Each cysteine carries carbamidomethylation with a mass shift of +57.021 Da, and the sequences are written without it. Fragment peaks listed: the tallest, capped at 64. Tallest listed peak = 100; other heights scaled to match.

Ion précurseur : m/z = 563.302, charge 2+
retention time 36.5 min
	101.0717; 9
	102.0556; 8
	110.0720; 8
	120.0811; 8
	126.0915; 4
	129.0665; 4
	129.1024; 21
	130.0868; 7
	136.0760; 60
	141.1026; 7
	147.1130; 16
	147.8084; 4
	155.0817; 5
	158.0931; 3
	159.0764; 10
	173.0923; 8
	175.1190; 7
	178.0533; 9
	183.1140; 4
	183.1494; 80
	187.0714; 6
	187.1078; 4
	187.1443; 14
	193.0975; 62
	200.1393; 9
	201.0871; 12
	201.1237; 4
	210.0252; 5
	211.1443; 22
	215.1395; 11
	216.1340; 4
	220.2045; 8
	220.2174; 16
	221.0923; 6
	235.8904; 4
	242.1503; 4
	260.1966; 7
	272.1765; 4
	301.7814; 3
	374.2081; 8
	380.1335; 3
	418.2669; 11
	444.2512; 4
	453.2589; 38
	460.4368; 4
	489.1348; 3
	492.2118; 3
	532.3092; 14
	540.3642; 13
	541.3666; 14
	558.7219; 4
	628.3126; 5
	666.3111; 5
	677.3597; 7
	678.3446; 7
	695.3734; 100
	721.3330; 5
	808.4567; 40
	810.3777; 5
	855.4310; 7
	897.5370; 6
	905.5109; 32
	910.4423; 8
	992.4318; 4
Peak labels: 129.10 (y1-H2O), 130.09 (y1-NH3), 136.08 (imm Y), 147.11 (y1), 159.08 (int. GT), 183.15 (int. PI-CO), 187.14 (int. TL-CO), 193.10 (a2), 211.14 (int. PI), 215.14 (int. TL), 221.09 (b2), 260.20 (y2), 374.21 (int. YPI), 418.27 (y4), 444.25 (y8-H2O^2+), 453.26 (y8^2+), 532.31 (y5), 677.36 (y6-H2O), 678.34 (y6-NH3), 695.37 (y6), 808.46 (y7), 905.51 (y8)
Sequences that fit:
- GYPIYNGTLK	99%
Mods: none
Chemical formula: C53H80N12O15
Backbone bonds with an ion: 7 of 9
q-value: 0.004
Protein match: Plakophilin-1 (PKP1, Q13835)
Residues: 100-109
Species: Homo sapiens
Measured neutral mass: 1124.589 Da
Peptide ends: one end was not made by the enzyme
Residues the ladder does not order: G1-Y2, G7-T8

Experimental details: This sample is of Homo sapiens origin. Protein cleavage by trypsin. Instrument: Q Exactive; fragmentation: HCD.